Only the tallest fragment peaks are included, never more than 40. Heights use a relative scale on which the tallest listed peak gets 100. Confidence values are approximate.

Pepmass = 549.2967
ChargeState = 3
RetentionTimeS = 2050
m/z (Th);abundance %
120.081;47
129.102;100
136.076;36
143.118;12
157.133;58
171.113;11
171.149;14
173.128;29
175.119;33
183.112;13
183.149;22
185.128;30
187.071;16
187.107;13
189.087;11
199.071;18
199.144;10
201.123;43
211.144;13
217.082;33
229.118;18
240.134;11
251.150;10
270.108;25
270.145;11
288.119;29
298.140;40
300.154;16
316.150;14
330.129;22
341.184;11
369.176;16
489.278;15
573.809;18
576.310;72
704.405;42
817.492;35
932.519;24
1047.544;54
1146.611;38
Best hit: IADTVVDDLKSTVNR (99%)
Calculated mass: 1644.8683 Da | Error: +0.0 ppm | Backbone bonds with an ion: 10 of 14 | Protein: Adenylate kinase (ADK1, A0A177DFE8) | Residues: 4-18 | Measured neutral mass: 1644.868 Da | Residues whose order the peaks leave open: I1-A2, T4-V5, T12-N14
Fragment matches: 576.310 (y5), 157.133 (a2), 1047.544 (y9), 201.123 (internal TV), 704.405 (y6), 298.140 (internal DTV-H2O), 1146.611 (y10), 817.492 (y7), 175.119 (y1), 217.082 (internal DT), 185.128 (b2), 288.119 (internal ADT), 173.128 (internal TV-CO), 270.108 (internal ADT-H2O), 932.519 (y8), 330.129 (internal VDD), 199.071 (internal DT-H2O), 229.118 (internal DL), 573.809 (y10²⁺), 187.071 (internal AD), 300.154 (b3), 489.278 (y4), 316.150 (internal DTV), 171.149 (internal VV-CO), 183.112 (internal TV-H2O), 189.087 (internal ST), 199.144 (internal VV)

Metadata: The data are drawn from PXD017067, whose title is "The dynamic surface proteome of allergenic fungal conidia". Recorded for this sample: organism: Alternaria alternata; material: resting conidia. The proteins had been digested by trypsin. Source instrument: Q Exactive.